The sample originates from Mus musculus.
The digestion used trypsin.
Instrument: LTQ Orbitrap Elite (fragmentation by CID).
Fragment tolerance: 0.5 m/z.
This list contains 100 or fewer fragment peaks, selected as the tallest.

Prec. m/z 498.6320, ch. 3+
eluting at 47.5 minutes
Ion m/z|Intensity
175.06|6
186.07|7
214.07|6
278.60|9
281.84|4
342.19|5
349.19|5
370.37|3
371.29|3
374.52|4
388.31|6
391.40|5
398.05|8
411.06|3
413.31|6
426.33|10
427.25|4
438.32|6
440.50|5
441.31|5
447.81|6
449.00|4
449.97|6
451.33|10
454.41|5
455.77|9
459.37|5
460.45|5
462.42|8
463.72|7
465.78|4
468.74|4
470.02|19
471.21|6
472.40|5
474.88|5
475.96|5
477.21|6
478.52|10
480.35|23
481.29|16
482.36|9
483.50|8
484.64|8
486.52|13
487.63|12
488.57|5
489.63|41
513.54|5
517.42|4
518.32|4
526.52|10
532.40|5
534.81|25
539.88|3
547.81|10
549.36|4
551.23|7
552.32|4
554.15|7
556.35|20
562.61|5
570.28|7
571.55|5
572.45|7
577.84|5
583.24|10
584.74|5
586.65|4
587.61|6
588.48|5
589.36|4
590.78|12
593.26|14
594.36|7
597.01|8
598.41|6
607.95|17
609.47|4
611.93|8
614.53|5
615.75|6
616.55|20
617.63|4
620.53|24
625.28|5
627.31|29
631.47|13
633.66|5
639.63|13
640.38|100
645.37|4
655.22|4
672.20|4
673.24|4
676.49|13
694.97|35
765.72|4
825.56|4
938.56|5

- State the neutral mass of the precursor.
  1492.874 Da = 3 × (m/z − 1.00728).

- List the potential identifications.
  #1 AALGLPSSKLPAAAAR - 99%

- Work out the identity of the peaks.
  - 175.06: y1
- 278.60: y6^2+
- 388.31: y4
- 426.33: b5
- 427.25: b5 isotope
- 451.33: y14^3+
- 459.37: y5
- 470.02: b10^2+
- 486.52: y10^2+
- 534.81: y11^2+
- 556.35: y6
- 676.49: y14^2+
- 825.56: b9
- 938.56: b10

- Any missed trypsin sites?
  1, located after K9.

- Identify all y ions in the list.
  y1, y4, y5, y6, y10, y11 and y14.

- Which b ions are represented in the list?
  b5, b9 and b10.

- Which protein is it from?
  Obscurin (Obscn, A2AAJ9), residues 697 to 712.